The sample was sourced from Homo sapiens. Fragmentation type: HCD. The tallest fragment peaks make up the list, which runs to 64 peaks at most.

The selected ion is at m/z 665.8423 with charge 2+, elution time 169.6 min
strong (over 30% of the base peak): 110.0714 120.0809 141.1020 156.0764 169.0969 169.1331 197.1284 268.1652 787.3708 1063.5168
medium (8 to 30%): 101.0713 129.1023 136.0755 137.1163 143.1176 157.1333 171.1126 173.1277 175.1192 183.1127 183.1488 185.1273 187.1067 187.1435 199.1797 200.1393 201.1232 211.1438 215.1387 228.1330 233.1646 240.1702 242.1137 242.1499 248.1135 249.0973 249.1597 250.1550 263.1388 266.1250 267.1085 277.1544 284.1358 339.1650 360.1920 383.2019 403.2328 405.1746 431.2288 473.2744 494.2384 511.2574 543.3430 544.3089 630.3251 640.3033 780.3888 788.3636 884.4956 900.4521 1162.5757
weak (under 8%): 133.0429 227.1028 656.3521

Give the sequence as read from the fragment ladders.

The 2+ precursor at m/z 665.8423 corresponds to a neutral mass of 1329.670 Da.

y ladder as read from the C-terminus, with water plus a proton (19.018) as the base:
y1 156.0764: +137.0586 = H
y2 284.1358: +128.0594 = Q
y3 383.2019: +99.0661 = V
y4 511.2574: +128.0555 = Q
y5 640.3033: +129.0459 = E
y6 787.3708: +147.0675 = F
y7 900.4521: +113.0813 = L/I
y8 1063.5168: +163.0647 = Y
y9 1162.5757: +99.0589 = V
Subtract the last y ion from the whole peptide (MH+): 168.10 = perhaps A + P (order unknown)

b series, N-terminal end first, starting from the mass of a proton (1.007):
b2 169.0969: +168.0896 = perhaps A + P (order unknown)
b3 268.1652: +99.0683 = V
b4 431.2288: +163.0636 = Y
b5 544.3089: +113.0801 = L/I

Combined: [168.0896]VYLFEQVQH. These steps give only the mass of each gap. Read L as L or I.

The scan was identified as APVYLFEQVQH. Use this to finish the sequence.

Gap 168.0896 -> AP (168.090)
Calculated mass 1329.672 Da; observed 1329.670 Da.

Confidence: firm
Fragment annotation: 101.0713 (imm Q); 110.0714 (imm H); 120.0809 (imm F); 136.0755 (imm Y); 141.1020 (a2); 156.0764 (y1); 169.0969 (b2); 169.1331 (int PV-CO); 197.1284 (int PV); 200.1393 (int QV-CO); 228.1330 (int QV); 240.1702 (a3); 249.1597 (int YL-CO); 250.1550 (b3-H2O); 263.1388 (int VY); 266.1250 (y2-H2O); 267.1085 (y2-NH3); 268.1652 (b3); 277.1544 (int YL); 284.1358 (y2); 360.1920 (int PVY); 383.2019 (y3); 403.2328 (a4); 405.1746 (int FEQ); 431.2288 (b4); 473.2744 (int PVYL); 494.2384 (y4-NH3); 511.2574 (y4); 544.3089 (b5); 630.3251 (y10^2); 640.3033 (y5); 787.3708 (y6); 900.4521 (y7); 1063.5168 (y8); 1162.5757 (y9)